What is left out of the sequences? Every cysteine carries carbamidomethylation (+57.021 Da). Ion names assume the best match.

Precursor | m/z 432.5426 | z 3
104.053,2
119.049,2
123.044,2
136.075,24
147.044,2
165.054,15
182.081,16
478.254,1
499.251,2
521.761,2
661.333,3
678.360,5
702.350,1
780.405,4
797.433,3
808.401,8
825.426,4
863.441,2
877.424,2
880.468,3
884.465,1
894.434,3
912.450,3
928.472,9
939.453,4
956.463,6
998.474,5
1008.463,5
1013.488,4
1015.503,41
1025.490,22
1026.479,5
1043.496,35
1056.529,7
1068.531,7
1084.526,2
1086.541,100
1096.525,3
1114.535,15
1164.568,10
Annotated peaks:
104.053,immonium M
136.075,immonium Y
182.081,y1
661.333,b5-NH3
678.360,b5
797.433,a6
808.401,b6-NH3
825.426,b6
928.472,a7
956.463,b7
1015.503,a8
1025.490,b8-H2O
1026.479,b8-NH3
1043.496,b8
1086.541,a9
1096.525,b9-H2O
1114.535,b9
1164.568,y9
ID: MPRHRFMSAY
ID confidence: high
PTMs: none
Chemical formula: C57H86N18O13S2
Precursor mass error: -0.3 ppm
Backbone bonds with an ion: 6 of 9
Protein match: Splicing factor 3A subunit 2 (SF3A2, Q15428)
Protein positions: 146-155
Measured neutral mass: 1294.606 Da

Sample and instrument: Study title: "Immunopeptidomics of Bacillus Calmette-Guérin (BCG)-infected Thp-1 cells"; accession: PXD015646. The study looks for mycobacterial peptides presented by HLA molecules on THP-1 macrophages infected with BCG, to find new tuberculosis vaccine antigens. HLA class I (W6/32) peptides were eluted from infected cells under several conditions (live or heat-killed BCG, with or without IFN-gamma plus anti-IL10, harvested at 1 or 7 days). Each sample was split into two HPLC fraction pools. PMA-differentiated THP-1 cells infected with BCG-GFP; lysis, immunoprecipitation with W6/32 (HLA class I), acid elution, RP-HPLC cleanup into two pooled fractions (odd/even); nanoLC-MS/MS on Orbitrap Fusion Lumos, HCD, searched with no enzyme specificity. Conditions of this sample: organism: Homo sapiens infected with Mycobacterium bovis BCG; strain: THP-1; material: macrophage-like cells (PMA-differentiated); treatment: infection with BCG-GFP; extract: HLA class I-bound peptides (W6/32 immunoprecipitation); fraction: pooled odd HPLC fractions. The spectra come from peptides that were not subjected to protease digestion. MS instrument: Orbitrap Fusion Lumos.